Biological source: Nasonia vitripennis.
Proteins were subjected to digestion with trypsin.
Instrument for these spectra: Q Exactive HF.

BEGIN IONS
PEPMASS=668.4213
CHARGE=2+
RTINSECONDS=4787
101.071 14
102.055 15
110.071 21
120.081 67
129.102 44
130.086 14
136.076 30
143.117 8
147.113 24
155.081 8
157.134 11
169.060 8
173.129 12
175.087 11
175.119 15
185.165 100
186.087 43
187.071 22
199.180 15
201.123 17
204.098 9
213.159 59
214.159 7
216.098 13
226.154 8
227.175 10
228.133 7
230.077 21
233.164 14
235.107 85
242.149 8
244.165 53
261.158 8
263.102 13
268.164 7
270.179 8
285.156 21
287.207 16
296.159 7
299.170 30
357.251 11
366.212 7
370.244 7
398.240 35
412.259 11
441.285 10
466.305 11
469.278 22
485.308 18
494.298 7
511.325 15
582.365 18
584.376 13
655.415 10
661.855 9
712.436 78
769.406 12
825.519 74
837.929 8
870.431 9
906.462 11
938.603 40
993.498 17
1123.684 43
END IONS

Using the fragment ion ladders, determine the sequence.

The 2+ precursor at m/z 668.4213 corresponds to a neutral mass of 1334.828 Da.

y ions, from the C-terminus, starting at water plus a proton (19.018):
y1 147.113: +128.095 = K
y2 244.165: +97.052 = P
y3 357.251: +113.086 = L/I
y? 485.308: +128.057 = a gap (could be Q, or A + G, in either order)
y? 584.376: +99.068 = V
y? 655.415: +71.039 = A
y? 712.436: +57.021 = G
y? 825.519: +113.083 = L/I
y? 938.603: +113.084 = L/I
y? 1123.684: +185.081 = a gap (could be A + N, or G + Q, in either order)
How far from the last y ion to MH+? 212.15 = a gap (could be L/I + V, in either order)

b ladder (N-terminus first), start = proton (1.007):
b2 213.159: +212.152 = a gap (could be L/I + V, in either order)
b3 270.179: +57.020 = G
b4 398.240: +128.061 = Q
b5 511.325: +113.085 = L/I

Putting the steps together: [gap 212.152]GQLLGAV[gap 128.057]LPK. This is not a full sequence. I and L are not distinguished.

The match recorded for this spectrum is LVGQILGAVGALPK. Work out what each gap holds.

LV accounts for the 212.152 gap (calc. 212.152).
GA accounts for the 128.057 gap (calc. 128.059).
Total: 1334.829 Da calculated, 1334.828 Da from the precursor.

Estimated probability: 99%
Fragment assignments:
- y1, 147.113
- y2, 244.165
- y3, 357.251
- y5, 485.308
- y6, 584.376
- y7, 655.415
- y8, 712.436
- y9, 825.519
- y10, 938.603
- y12, 1123.684
- b2, 213.159
- b3, 270.179
- b4, 398.240
- b5, 511.325
- y1-H2O, 129.102
- y1-NH3, 130.086
- y2-H2O, 226.154
- b5-NH3, 494.298
- a2, 185.165
- a4, 370.244
- int. GQ, 186.087
- int. IL-CO, 199.180
- int. IL, 227.175
- int. GAV, 228.133
- int. QI, 242.149
- int. VGQ, 285.156
- int. GQI, 299.170
- imm. Q, 101.071